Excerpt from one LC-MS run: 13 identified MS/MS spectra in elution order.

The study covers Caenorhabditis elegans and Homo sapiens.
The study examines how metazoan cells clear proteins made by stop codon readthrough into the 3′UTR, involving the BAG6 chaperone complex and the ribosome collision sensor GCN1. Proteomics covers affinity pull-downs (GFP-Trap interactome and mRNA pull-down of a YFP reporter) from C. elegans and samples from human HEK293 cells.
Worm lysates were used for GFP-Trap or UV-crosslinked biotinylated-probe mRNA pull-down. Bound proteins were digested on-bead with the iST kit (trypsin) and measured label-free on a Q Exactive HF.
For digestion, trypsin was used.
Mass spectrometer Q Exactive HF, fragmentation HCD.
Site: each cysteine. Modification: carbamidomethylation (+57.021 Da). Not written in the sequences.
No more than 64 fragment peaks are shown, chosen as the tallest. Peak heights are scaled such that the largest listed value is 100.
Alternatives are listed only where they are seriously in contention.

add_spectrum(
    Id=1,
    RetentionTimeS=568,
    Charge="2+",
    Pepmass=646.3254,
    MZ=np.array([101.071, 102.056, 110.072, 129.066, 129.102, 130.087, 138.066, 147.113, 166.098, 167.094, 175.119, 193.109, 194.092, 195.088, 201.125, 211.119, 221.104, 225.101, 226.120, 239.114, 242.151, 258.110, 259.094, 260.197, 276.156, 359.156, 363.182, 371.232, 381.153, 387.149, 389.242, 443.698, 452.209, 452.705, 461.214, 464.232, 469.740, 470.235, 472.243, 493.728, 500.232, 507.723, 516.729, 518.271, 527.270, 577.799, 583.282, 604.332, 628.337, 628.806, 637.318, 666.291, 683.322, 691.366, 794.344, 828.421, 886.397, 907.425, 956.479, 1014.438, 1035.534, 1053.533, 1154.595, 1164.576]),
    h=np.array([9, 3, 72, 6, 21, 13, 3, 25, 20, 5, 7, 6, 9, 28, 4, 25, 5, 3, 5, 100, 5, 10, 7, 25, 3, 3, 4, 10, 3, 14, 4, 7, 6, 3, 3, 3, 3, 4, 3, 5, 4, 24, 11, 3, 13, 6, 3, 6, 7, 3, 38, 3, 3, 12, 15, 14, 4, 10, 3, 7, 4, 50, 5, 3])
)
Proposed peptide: HTPQHSSEQIK
Match probability: 99%
Marked peaks: [(239.114, "b2"), (110.072, "Imm-H"), (1053.533, "y9"), (637.318, "prec-H2O 2+"), (260.197, "y2"), (211.119, "a2"), (147.113, "y1"), (507.723, "b9-H2O 2+"), (129.102, "y1-H2O"), (828.421, "y7"), (527.270, "y9 2+"), (130.087, "y1-NH3"), (691.366, "y6"), (516.729, "b9 2+"), (371.232, "y3-NH3"), (258.110, "int(EQ)"), (101.071, "Imm-Q"), (1014.438, "b9-H2O"), (443.698, "b8-H2O 2+"), (604.332, "y5"), (577.799, "y10 2+"), (226.120, "int(PQ)"), (242.151, "int(QI)"), (221.104, "b2-H2O"), (470.235, "y8-NH3 2+"), (102.056, "Imm-E"), (469.740, "y8-H2O 2+"), (956.479, "y8"), (225.101, "int(HS)")]

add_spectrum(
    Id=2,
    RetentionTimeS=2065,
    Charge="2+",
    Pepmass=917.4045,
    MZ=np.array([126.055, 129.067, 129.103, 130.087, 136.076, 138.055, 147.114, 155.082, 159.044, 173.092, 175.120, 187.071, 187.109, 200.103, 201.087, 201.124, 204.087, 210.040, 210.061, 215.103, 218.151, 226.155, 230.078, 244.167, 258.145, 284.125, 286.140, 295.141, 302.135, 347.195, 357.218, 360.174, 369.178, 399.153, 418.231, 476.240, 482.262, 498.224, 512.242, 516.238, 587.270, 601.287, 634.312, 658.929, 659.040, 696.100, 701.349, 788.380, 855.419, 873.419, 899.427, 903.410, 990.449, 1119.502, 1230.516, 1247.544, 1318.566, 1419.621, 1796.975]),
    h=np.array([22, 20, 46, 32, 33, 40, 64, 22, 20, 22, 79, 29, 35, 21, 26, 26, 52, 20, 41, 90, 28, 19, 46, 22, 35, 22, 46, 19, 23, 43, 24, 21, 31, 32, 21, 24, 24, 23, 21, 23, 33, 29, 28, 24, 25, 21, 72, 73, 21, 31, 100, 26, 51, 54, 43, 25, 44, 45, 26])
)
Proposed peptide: VDAETAQESDSPQEAEK
Match probability: 99%
Marked peaks: [(215.103, "b2"), (788.380, "y7"), (701.349, "y6"), (147.114, "y1"), (1119.502, "y10"), (990.449, "y9"), (286.140, "b3"), (129.103, "y1-H2O"), (1419.621, "y13"), (1318.566, "y12"), (1230.516, "b12"), (347.195, "y3"), (187.109, "a2"), (258.145, "a3"), (587.270, "b6"), (130.087, "y1-NH3"), (187.071, "int(DA)"), (903.410, "y8"), (201.087, "int(AE)"), (1247.544, "y11"), (476.240, "y4"), (302.135, "int(AET)"), (498.224, "b5-H2O"), (516.238, "b5"), (284.125, "int(AET-H2O)"), (155.082, "int(TA-H2O)"), (173.092, "int(TA)"), (200.103, "int(AQ)")]

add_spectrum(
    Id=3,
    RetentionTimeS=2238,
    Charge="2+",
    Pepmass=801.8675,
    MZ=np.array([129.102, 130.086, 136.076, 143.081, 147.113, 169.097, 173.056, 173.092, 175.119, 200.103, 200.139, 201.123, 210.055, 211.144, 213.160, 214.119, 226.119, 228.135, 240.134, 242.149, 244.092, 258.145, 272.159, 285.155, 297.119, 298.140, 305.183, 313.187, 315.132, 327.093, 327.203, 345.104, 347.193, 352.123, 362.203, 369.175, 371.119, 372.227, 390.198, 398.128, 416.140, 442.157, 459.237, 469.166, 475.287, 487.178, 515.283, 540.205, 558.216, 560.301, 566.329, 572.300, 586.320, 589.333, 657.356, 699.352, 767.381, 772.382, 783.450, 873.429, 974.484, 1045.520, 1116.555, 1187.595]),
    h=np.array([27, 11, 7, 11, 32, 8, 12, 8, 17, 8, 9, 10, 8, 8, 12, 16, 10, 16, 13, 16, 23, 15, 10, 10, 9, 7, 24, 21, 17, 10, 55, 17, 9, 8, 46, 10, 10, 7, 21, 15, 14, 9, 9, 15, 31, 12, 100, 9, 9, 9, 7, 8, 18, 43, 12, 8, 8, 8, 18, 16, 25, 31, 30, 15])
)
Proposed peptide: GDGDAAAATTDAAPAAEK
Match probability: 99%
Marked peaks: [(515.283, "y5"), (147.113, "y1"), (1045.520, "y11"), (1116.555, "y12"), (129.102, "y1-H2O"), (974.484, "y10"), (244.092, "int(GDA)"), (586.320, "y6"), (315.132, "int(GDAA)"), (345.104, "b4"), (873.429, "y9"), (214.119, "int(AAA)"), (398.128, "b5-H2O"), (258.145, "y2-H2O"), (1187.595, "y13"), (469.166, "b6-H2O"), (416.140, "b5"), (240.134, "int(AAP)"), (173.056, "b2"), (487.178, "b6"), (657.356, "y7"), (130.086, "y1-NH3"), (143.081, "int(AA)"), (327.093, "b4-H2O"), (369.175, "int(PAAE)"), (285.155, "int(AAAA)"), (347.193, "y3"), (558.216, "b7"), (540.205, "b7-H2O"), (173.092, "int(AT)"), (169.097, "int(AP)"), (772.382, "y8")]

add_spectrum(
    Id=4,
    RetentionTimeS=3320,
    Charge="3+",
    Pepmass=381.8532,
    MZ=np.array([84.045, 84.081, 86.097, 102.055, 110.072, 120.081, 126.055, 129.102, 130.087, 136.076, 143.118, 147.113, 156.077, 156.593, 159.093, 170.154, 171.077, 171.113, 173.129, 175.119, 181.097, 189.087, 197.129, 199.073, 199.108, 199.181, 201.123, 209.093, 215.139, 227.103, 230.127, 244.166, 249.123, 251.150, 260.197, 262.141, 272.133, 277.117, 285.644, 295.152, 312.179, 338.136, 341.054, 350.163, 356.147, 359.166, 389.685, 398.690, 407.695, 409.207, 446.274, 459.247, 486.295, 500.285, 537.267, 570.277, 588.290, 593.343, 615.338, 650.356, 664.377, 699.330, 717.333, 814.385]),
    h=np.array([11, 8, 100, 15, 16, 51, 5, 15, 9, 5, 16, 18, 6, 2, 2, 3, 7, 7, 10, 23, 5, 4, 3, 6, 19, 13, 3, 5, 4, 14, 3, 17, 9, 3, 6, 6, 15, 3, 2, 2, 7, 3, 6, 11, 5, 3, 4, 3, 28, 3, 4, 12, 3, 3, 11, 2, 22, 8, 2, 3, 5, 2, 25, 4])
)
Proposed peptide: ESLPEEFHR
Match probability: 99%
Marked peaks: [(86.097, "Imm-L/I"), (120.081, "Imm-F"), (407.695, "y6 2+"), (717.333, "y5"), (175.119, "y1"), (588.290, "y4"), (199.108, "int(PE-CO)"), (110.072, "Imm-H"), (102.055, "a1"), (272.133, "y6 3+"), (227.103, "int(PE)"), (459.247, "y3"), (350.163, "y5-H2O 2+"), (84.045, "Imm-E-H2O"), (173.129, "int(SL-CO)"), (249.123, "int(EF-CO)"), (312.179, "y2"), (199.073, "b2-H2O"), (356.147, "int(PEE)"), (209.093, "int(PE-H2O)"), (189.087, "a2"), (814.385, "y6"), (409.207, "b4-H2O"), (201.123, "int(SL)"), (277.117, "int(EF)"), (359.166, "y5 2+"), (230.127, "y3 2+"), (398.690, "y6-H2O 2+"), (338.136, "int(PEE-H2O)"), (156.593, "y2 2+"), (295.152, "y2-NH3"), (285.644, "y4-H2O 2+"), (570.277, "y4-H2O")]

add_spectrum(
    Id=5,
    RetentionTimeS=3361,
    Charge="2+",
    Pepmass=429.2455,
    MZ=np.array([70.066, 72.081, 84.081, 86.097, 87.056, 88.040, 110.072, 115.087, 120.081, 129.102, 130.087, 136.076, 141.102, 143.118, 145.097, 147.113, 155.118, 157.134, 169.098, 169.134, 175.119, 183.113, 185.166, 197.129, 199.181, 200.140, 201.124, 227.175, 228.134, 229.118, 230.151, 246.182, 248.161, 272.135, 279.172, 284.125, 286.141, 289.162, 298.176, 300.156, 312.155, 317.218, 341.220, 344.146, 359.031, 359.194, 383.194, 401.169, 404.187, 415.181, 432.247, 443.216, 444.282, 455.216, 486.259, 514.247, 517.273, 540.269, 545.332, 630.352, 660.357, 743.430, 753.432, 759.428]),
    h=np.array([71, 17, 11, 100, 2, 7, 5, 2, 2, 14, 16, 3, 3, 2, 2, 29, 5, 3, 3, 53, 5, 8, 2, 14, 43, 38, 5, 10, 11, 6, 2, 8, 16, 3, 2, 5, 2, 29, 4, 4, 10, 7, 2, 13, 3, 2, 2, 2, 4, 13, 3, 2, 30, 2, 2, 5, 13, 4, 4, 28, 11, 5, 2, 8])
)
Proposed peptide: NLILDNR
Match probability: 95%
Marked peaks: [(86.097, "Imm-L/I"), (200.140, "a2"), (289.162, "y2"), (630.352, "y5"), (517.273, "y4"), (228.134, "b2"), (88.040, "Imm-D"), (743.430, "y6"), (175.119, "y1"), (404.187, "y3"), (272.135, "y2-NH3"), (341.220, "b3"), (87.056, "a1")]
Probable co-eluting peptide: PVDLDAVK, 2+, precursor 428.74. Ions: y1 147.113, b2 197.129, y2 246.182, b3 312.155, y3 317.218, y4 432.247, b5 540.269, y5 545.332, y6 660.357, y7 759.428

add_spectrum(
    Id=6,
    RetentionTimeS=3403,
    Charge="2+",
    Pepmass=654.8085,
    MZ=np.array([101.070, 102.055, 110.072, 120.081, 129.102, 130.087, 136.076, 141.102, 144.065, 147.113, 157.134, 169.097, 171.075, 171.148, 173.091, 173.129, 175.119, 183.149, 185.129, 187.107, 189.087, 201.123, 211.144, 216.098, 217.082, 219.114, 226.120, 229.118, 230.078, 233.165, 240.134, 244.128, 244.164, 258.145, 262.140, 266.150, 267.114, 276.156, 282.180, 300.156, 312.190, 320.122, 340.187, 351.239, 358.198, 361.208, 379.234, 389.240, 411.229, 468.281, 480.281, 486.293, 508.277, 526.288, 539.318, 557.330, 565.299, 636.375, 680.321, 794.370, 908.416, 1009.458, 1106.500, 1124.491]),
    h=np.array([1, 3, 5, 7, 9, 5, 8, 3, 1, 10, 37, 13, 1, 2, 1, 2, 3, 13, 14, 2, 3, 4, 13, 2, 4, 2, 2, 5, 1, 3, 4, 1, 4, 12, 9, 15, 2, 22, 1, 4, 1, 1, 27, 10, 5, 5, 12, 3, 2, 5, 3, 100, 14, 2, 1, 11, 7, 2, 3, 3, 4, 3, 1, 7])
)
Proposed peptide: ALDTNNDGFVDK
Match probability: 99%
Marked peaks: [(157.134, "a2"), (508.277, "y4"), (185.129, "b2"), (147.113, "y1"), (262.140, "y2"), (129.102, "y1-H2O"), (120.081, "Imm-F"), (1124.491, "y10"), (565.299, "y5"), (361.208, "y3"), (130.087, "y1-NH3"), (908.416, "y8"), (300.156, "b3"), (794.370, "y7"), (1009.458, "y9"), (680.321, "y6"), (244.128, "y2-H2O"), (320.122, "int(DGF)")]

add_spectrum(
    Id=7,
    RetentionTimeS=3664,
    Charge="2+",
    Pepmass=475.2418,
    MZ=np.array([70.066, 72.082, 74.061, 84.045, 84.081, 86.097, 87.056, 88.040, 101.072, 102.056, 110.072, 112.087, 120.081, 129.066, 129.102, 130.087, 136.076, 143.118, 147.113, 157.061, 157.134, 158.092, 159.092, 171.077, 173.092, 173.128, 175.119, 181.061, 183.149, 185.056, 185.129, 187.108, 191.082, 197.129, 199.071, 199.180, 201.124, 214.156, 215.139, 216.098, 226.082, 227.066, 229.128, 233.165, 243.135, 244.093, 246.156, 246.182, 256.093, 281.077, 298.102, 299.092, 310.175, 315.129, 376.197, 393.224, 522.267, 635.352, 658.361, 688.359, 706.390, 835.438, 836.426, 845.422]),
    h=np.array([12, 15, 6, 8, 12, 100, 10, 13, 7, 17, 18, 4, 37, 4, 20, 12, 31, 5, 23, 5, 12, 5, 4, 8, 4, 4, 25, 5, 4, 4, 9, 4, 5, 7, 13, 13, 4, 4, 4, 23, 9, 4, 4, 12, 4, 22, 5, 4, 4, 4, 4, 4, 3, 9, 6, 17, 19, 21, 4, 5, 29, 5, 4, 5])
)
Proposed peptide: NEALEFAR
Match probability: 99%
Marked peaks: [(86.097, "Imm-L/I"), (120.081, "Imm-F"), (706.390, "y6"), (175.119, "y1"), (216.098, "a2"), (244.093, "b2"), (635.352, "y5"), (522.267, "y4"), (102.056, "Imm-E"), (393.224, "y3"), (157.134, "int(AL-CO)"), (87.056, "a1"), (185.129, "int(AL)"), (226.082, "b2-H2O"), (315.129, "b3"), (84.045, "Imm-E-H2O"), (376.197, "y3-NH3"), (246.156, "y2"), (158.092, "y1-NH3"), (835.438, "y7"), (215.139, "int(LE-CO)"), (298.102, "b3-NH3"), (229.128, "y2-NH3"), (227.066, "b2-NH3"), (112.087, "Imm-R-NH3"), (243.135, "int(LE)")]

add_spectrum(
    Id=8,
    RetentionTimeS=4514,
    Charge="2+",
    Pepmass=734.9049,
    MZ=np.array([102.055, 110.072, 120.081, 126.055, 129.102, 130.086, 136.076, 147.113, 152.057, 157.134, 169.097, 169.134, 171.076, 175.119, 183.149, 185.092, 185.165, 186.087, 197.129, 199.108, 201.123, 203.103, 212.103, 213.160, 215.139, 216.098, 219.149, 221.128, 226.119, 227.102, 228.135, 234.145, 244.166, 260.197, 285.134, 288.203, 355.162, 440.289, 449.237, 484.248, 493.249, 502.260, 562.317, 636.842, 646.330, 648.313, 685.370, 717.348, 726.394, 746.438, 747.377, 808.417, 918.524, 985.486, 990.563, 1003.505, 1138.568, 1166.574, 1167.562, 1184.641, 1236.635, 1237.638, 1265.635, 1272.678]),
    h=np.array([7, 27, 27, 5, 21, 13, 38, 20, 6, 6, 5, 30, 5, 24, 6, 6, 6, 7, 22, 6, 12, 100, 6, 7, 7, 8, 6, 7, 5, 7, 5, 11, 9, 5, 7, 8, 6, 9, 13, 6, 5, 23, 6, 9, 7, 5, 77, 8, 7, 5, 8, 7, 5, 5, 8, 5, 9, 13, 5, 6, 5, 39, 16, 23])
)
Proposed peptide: VPPEQTAALISQSK
Match probability: 99%
Marked peaks: [(685.370, "y13 2+"), (169.134, "a2"), (1272.678, "y12"), (197.129, "b2"), (129.102, "y1-H2O"), (147.113, "y1"), (449.237, "y4"), (130.086, "y1-NH3"), (234.145, "y2"), (636.842, "y12 2+"), (102.055, "Imm-E"), (726.394, "prec-NH3 2+"), (562.317, "y5"), (355.162, "int(PEQ)"), (918.524, "y9"), (746.438, "y7")]

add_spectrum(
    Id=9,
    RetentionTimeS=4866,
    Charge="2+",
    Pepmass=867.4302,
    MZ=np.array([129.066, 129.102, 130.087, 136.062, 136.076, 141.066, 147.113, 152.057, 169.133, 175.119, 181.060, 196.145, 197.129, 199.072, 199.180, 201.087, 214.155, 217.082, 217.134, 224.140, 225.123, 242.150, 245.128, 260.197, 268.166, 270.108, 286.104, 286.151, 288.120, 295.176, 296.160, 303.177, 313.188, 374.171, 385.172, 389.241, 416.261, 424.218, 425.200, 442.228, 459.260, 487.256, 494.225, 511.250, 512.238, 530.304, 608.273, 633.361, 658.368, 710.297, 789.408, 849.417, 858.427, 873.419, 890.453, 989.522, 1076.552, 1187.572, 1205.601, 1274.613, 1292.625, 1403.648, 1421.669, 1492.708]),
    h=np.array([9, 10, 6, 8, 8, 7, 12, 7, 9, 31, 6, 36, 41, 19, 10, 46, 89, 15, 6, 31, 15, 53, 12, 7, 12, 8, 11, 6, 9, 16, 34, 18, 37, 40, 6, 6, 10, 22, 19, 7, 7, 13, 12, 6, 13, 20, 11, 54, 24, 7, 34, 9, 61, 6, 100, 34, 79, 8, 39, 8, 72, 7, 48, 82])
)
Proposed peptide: QLAESESVTMQNLQR
Match probability: 99%
Marked peaks: [(890.453, "y7"), (214.155, "a2"), (1492.708, "y13"), (1076.552, "y9"), (1292.625, "y11"), (858.427, "prec-H2O 2+"), (242.150, "b2"), (1421.669, "y12"), (201.087, "int(AE)"), (1205.601, "y10"), (313.188, "b3"), (989.522, "y8"), (296.160, "b3-NH3"), (789.408, "y6"), (224.140, "b2-H2O"), (175.119, "y1"), (658.368, "y5"), (424.218, "b4-H2O"), (530.304, "y4"), (199.072, "int(ES-H2O)"), (425.200, "b4-NH3"), (303.177, "y2"), (295.176, "b3-H2O"), (225.123, "b2-NH3"), (217.082, "int(ES)"), (512.238, "b5-NH3"), (416.261, "y3"), (288.120, "int(AES)"), (270.108, "int(AES-H2O)"), (1274.613, "y11-H2O"), (1187.572, "y10-H2O"), (1403.648, "y12-H2O"), (442.228, "b4"), (511.250, "b5-H2O"), (873.419, "y7-NH3"), (286.151, "y2-NH3")]

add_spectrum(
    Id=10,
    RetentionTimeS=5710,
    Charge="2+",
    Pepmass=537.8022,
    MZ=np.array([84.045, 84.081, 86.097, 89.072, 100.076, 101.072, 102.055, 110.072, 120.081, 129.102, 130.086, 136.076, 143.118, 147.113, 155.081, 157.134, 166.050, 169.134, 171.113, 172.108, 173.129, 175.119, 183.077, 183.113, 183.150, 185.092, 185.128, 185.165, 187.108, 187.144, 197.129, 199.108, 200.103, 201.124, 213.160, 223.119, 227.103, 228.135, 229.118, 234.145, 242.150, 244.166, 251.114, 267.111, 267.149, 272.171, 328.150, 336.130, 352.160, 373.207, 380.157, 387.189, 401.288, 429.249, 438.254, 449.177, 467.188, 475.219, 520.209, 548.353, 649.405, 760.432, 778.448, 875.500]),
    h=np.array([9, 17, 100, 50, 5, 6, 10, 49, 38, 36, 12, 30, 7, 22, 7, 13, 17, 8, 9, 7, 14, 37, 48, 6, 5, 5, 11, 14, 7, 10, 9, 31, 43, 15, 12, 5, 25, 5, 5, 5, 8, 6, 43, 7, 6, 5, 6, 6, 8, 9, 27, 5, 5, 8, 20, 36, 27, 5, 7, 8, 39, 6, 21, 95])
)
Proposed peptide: AQPETFLLR
Match probability: 99%
Marked peaks: [(86.097, "Imm-L/I"), (875.500, "y7"), (183.077, "b2-NH3"), (200.103, "b2"), (649.405, "y5"), (120.081, "Imm-F"), (175.119, "y1"), (199.108, "int(PE-CO)"), (227.103, "int(PE)"), (778.448, "y6"), (438.254, "y7 2+"), (102.055, "Imm-E"), (84.045, "Imm-E-H2O"), (548.353, "y4"), (429.249, "y7-H2O 2+"), (172.108, "a2"), (328.150, "int(PET)"), (760.432, "y6-H2O"), (101.072, "Imm-Q"), (401.288, "y3"), (475.219, "int(PETF)")]

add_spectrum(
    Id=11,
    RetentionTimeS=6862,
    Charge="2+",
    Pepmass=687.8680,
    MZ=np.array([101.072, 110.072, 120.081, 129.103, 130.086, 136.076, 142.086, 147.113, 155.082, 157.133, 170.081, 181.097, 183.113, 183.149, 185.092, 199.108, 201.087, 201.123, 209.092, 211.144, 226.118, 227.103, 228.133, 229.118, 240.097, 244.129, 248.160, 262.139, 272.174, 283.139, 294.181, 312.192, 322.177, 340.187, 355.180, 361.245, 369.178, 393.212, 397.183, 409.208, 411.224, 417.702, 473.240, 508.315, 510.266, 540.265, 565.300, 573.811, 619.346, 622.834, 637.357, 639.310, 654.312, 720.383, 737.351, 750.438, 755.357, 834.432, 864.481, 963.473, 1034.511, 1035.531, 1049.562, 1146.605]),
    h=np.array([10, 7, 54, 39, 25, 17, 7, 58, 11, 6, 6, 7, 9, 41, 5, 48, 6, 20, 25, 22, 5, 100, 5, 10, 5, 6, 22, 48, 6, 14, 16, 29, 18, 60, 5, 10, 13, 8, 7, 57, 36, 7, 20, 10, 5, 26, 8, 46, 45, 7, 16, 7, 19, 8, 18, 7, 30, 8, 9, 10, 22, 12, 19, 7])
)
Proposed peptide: LDPGQNIEFLTK
Match probability: 99%
Marked peaks: [(147.113, "y1"), (120.081, "Imm-F"), (573.811, "y10 2+"), (619.346, "y5-H2O"), (129.103, "y1-H2O"), (130.086, "y1-NH3"), (248.160, "y2"), (201.123, "a2"), (1049.562, "y9"), (637.357, "y5"), (283.139, "int(PGQ)"), (229.118, "b2"), (101.072, "Imm-Q"), (361.245, "y3"), (508.315, "y4"), (864.481, "y7"), (565.300, "y10-NH3 2+"), (1146.605, "y10"), (639.310, "int(PGQNIE)"), (750.438, "y6"), (397.183, "int(PGQN)"), (510.266, "int(PGQNI)")]

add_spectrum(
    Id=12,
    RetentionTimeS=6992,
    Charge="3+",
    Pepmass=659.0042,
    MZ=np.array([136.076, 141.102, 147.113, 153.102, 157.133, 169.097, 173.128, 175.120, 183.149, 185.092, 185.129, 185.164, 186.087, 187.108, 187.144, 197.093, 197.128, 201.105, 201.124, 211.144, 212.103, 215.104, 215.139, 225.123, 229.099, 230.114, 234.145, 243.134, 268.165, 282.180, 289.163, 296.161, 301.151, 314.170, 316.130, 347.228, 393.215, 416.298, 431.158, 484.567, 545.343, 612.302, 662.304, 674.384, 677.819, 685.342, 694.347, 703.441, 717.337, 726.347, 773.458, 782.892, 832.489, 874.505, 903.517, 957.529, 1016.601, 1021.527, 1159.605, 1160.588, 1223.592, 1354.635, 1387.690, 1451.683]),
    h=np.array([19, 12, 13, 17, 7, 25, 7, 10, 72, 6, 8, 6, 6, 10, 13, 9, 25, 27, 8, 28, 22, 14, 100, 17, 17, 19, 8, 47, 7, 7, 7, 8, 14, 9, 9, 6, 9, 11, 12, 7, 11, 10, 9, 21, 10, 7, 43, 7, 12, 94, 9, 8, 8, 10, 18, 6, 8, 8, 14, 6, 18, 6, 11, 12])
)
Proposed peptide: ELAPLPMSDM[Oxidation]TVEELRK
Match probability: 99%
Marked peaks: [(215.139, "a2"), (726.347, "y12 2+"), (183.149, "int(PL-CO)"), (243.134, "b2"), (694.347, "y12-CH4SO 2+"), (211.144, "int(PL)"), (201.105, "int(PM-CO)"), (169.097, "int(AP)"), (674.384, "y5"), (1223.592, "y10"), (225.123, "b2-H2O"), (229.099, "int(PM)"), (147.113, "y1"), (717.337, "y12-H2O 2+"), (141.102, "int(AP-CO)"), (1451.683, "y12"), (431.158, "int(PMSD)"), (416.298, "y3"), (545.343, "y4"), (1387.690, "y12-CH4SO"), (677.819, "y11 2+"), (612.302, "y10 2+"), (874.505, "y7"), (393.215, "b4-H2O"), (773.458, "y6"), (314.170, "b3"), (316.130, "int(PMS)"), (1021.527, "y8"), (201.124, "int(TV)"), (296.161, "b3-H2O"), (185.129, "int(LA)"), (782.892, "y13 2+"), (282.180, "int(LAP)"), (173.128, "int(TV-CO)"), (157.133, "int(LA-CO)"), (1354.635, "y11")]
Probable co-eluting peptide: ASAALAEAATIISK, 2+, precursor 658.88. Ions: b3 230.114, y2 234.145, b4 301.151, y3 347.228, y9 903.517, y10 1016.601

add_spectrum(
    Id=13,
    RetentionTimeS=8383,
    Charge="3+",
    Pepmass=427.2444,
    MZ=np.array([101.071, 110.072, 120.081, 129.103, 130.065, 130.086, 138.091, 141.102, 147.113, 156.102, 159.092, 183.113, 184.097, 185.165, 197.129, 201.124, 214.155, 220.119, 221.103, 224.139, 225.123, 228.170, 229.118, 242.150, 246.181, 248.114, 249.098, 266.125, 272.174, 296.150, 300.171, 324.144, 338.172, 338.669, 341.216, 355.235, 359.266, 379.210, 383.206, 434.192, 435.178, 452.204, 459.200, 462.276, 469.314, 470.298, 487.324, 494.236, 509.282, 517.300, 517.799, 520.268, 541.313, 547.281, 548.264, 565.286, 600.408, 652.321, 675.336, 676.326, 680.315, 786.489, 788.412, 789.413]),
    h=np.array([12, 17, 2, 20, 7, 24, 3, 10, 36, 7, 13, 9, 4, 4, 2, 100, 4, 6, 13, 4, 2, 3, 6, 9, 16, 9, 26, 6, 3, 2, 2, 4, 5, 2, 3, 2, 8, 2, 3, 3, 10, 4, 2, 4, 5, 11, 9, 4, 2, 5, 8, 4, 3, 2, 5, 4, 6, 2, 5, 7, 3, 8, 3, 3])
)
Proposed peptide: DLQHWIQLVK
Match probability: 99%
Marked peaks: [(201.124, "a2"), (147.113, "y1"), (130.086, "y1-NH3"), (129.103, "y1-H2O"), (110.072, "Imm-H"), (246.181, "y2"), (159.092, "Imm-W"), (101.071, "Imm-Q"), (470.298, "y4-NH3"), (242.150, "int(LQ)"), (487.324, "y4"), (359.266, "y3"), (786.489, "y6"), (229.118, "b2"), (600.408, "y5"), (266.125, "int(QH)"), (469.314, "y4-H2O"), (214.155, "int(LQ-CO)"), (494.236, "b4"), (452.204, "int(QHW)"), (565.286, "int(LQHW)"), (462.276, "y7 2+"), (324.144, "int(HW)"), (341.216, "int(QLV)"), (272.174, "int(WI-CO)"), (680.315, "b5"), (228.170, "y2-H2O"), (541.313, "int(WIQL)"), (355.235, "int(IQL)"), (296.150, "int(HW-CO)"), (300.171, "int(WI)"), (379.210, "int(LQH)"), (652.321, "a5")]